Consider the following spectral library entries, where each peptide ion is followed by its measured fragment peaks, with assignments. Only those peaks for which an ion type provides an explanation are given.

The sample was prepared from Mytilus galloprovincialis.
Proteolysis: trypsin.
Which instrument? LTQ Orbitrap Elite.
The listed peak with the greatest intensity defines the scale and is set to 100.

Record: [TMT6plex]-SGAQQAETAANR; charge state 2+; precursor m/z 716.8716
101.0703 = 15.3 <imm. Q>
102.0548 = 6.2 <imm. E>
112.0865 = 14.6 <imm. R-NH3>
158.0924 = 15.0 <y1-NH3>
175.1188 = 82.7 <y1>
230.1702 = 100.0 <intact tag>
257.1245 = 15.3 <GAQ internal>
272.1354 = 31.8 <y2-NH3>
284.1228 = 8.6 <AET-H2O internal>
289.1626 = 8.9 <y2>
289.2072 = 30.7 <a1>
302.1345 = 11.2 <AET internal>
317.2030 = 30.8 <b1>
329.1459 = 10.6 <QAE internal>
343.1726 = 14.8 <y3-NH3>
346.2292 = 6.1 <a2>
360.1993 = 12.0 <y3>
374.2245 = 23.8 <b2>
417.2653 = 18.3 <a3>
431.2361 = 14.4 <y4>
532.2836 = 42.9 <y5>
545.3243 = 21.0 <a4>
573.3196 = 65.2 <b4>
661.3249 = 6.5 <y6>
673.3823 = 18.6 <a5>
701.3798 = 55.2 <b5>
732.3611 = 28.9 <y7>
772.4116 = 33.8 <b6>
860.4218 = 10.0 <y8>
873.4597 = 14.8 <a7>
901.4561 = 29.9 <b7>
1116.5386 = 28.2 <y11>
Estimated confidence: 99%

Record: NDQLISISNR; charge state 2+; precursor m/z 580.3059
101.0703 = 24.0 <imm. Q>
112.0863 = 4.8 <imm. R-NH3>
158.0918 = 12.3 <y1-NH3>
173.1280 = 21.9 <IS-CO internal>
175.1183 = 40.6 <y1>
199.1799 = 7.0 <LI-CO internal>
201.1228 = 19.3 <IS internal>
202.0818 = 28.7 <a2>
212.0658 = 8.6 <b2-H2O>
213.0501 = 7.7 <b2-NH3>
214.1544 = 12.6 <QL-CO internal>
227.1752 = 5.0 <LI internal>
230.0765 = 42.7 <b2>
242.1492 = 5.9 <QL internal>
244.0923 = 18.2 <DQ internal>
270.1440 = 4.1 <SIS-H2O internal>
272.1349 = 16.7 <y2-NH3>
288.1541 = 5.3 <SIS internal>
296.1964 = 7.5 <LIS-H2O internal>
314.2067 = 6.8 <LIS internal>
340.1241 = 10.6 <b3-H2O>
341.1082 = 16.4 <b3-NH3>
357.1751 = 3.5 <DQL internal>
358.1346 = 48.9 <b3>
359.1663 = 22.5 <y3-NH3>
376.1929 = 25.2 <y3>
471.2171 = 3.8 <b4>
472.2498 = 3.1 <y4-NH3>
489.2767 = 15.4 <y4>
558.2973 = 6.0 <y5-H2O>
559.2806 = 7.7 <y5-NH3>
576.3077 = 100.0 <y5>
671.3822 = 7.6 <y6-H2O>
672.3647 = 4.3 <y6-NH3>
689.3922 = 82.2 <y6>
784.4622 = 2.6 <y7-H2O>
785.4476 = 3.4 <y7-NH3>
802.4756 = 39.2 <y7>
913.5090 = 9.3 <y8-NH3>
930.5268 = 8.2 <y8>
Estimated confidence: 99%